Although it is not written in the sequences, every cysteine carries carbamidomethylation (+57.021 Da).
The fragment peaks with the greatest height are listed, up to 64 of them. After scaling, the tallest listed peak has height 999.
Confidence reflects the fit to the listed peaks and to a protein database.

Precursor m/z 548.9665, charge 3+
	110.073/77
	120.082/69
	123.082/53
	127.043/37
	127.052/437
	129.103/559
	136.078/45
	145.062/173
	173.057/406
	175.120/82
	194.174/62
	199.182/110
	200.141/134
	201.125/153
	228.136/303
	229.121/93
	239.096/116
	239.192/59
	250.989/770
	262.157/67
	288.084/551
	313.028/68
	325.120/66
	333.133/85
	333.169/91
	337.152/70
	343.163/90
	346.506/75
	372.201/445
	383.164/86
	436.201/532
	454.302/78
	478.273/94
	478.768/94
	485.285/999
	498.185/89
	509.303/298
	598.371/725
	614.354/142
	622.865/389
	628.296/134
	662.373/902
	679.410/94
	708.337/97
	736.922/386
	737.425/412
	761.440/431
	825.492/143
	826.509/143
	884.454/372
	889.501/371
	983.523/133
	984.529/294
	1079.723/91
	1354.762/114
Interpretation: GDDINIKQVLLNM(+15.99)R (confident, 99%)
Theoretical neutral mass: 1643.8665 Da | Backbone bonds with an ion: 9 of 13 | From protein: Tyrosine-protein phosphatase non-receptor type 2 (PTPN2, P17706) | Protein positions: 239-252 | Organism: Homo sapiens | Observed mass: 1643.878 Da
Fragment ions:
* 145.062 = a2
* 173.057 = b2
* 175.120 = y1
* 200.141 = internal IN-CO
* 201.125 = internal DI-CO
* 228.136 = internal IN
* 229.121 = internal DI
* 288.084 = b3
* 343.163 = internal DIN
* 372.201 = y3-CH4SO
* 383.164 = b4-H2O
* 436.201 = y3
* 485.285 = y4-CH4SO
* 498.185 = b5-NH3
* 509.303 = y8++
* 598.371 = y5-CH4SO
* 614.354 = y10-NH3++
* 622.865 = y10++
* 628.296 = b6
* 662.373 = y5
* 679.410 = y11++
* 736.922 = y12++
* 737.425 = y12++ isotope
* 761.440 = y6
* 884.454 = b8
* 889.501 = y7
* 983.523 = b9

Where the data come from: Species of origin: Homo sapiens. For digestion, trypsin was used. Method used for fragmentation: HCD.